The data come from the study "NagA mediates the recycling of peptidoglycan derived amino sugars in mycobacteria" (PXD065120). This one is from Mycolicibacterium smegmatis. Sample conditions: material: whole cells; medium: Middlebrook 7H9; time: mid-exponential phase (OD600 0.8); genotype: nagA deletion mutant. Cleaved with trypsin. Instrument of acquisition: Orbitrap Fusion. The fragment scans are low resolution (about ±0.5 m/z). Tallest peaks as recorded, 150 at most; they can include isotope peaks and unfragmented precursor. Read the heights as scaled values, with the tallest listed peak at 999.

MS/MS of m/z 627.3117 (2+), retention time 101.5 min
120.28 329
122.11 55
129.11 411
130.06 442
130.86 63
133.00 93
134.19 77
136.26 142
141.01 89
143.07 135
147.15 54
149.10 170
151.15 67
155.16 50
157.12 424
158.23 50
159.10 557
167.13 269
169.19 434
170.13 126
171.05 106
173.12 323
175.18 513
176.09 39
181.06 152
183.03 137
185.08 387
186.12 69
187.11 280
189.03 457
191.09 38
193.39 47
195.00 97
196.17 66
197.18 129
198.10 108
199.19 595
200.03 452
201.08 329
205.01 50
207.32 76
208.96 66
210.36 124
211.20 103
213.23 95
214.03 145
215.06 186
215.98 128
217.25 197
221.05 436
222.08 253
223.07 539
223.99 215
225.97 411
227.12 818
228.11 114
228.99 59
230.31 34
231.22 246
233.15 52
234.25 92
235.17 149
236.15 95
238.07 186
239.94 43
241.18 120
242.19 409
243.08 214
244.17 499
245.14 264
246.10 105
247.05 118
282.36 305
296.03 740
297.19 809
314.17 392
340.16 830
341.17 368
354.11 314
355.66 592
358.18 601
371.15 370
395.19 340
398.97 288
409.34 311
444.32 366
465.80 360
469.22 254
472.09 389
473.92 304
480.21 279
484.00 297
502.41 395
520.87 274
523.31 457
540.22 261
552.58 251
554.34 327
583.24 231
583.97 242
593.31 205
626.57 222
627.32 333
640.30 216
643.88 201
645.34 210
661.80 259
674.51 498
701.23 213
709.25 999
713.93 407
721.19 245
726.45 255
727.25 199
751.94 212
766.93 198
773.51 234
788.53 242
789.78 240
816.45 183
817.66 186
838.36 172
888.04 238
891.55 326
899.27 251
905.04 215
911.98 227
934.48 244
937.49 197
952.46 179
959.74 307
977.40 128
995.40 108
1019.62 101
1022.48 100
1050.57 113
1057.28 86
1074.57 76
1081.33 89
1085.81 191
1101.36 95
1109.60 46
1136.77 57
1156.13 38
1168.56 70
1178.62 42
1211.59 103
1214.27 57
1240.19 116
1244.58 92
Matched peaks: [(189.03, "y2"), (244.17, "b2"), (540.22, "b5"), (952.46, "b8"), (1178.62, "b10"), (225.97, "b2-H2O"), (159.10, "immonium W")]
Matches:
  NEPAQWPELLG	very strong
Mods: none | Explained intensity: 7% | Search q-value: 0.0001 | Species: Mycolicibacterium smegmatis | Precursor neutral mass: 1252.609 Da | Order not shown by the fragments: N1-E2, P3-Q5, W6-E8